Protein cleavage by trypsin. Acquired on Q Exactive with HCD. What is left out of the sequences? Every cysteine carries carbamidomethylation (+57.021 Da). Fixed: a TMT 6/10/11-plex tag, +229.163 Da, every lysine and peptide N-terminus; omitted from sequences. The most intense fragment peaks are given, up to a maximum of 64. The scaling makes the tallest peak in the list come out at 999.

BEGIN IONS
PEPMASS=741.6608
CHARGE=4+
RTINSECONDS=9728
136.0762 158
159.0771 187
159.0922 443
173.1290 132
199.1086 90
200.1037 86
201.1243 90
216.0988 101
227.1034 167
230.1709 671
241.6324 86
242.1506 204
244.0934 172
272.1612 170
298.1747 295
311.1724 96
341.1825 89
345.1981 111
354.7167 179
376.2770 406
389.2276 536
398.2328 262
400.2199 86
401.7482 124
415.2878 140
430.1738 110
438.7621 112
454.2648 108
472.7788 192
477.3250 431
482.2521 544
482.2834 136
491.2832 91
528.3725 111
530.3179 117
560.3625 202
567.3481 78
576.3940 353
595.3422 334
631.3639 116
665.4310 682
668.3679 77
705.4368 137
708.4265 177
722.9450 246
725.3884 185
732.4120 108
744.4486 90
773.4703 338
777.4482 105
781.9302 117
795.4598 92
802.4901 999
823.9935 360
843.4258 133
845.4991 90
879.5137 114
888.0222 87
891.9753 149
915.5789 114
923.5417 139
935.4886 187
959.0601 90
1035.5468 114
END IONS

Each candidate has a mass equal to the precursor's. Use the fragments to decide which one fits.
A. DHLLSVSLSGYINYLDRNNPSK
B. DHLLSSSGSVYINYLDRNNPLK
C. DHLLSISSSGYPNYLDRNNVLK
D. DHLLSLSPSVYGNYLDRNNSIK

A (DHLLSVSLSGYINYLDRNNPSK). Matched fragment ions of the b and y series: 18 for A, 10 for B, 10 for C and 11 for D.

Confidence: 90%
Assigned peaks:
376.2770,y1
560.3625,y3
472.7788,y6++
668.3679,y9++
725.3884,y10++
781.9302,y11++
891.9753,y13++
935.4886,y14++
1035.5468,y16++
345.1981,b1
241.6324,b2++
595.3422,b3
298.1747,b3++
708.4265,b4
354.7167,b4++
795.4598,b5
398.2328,b5++
491.2832,b7++
777.4482,b5-H2O
389.2276,b5-H2O++
438.7621,b6-H2O++
482.2834,b7-H2O++
454.2648,a2
567.3481,a3
482.2521,int(RNNP)
136.0762,immonium Y
230.1709,whole tag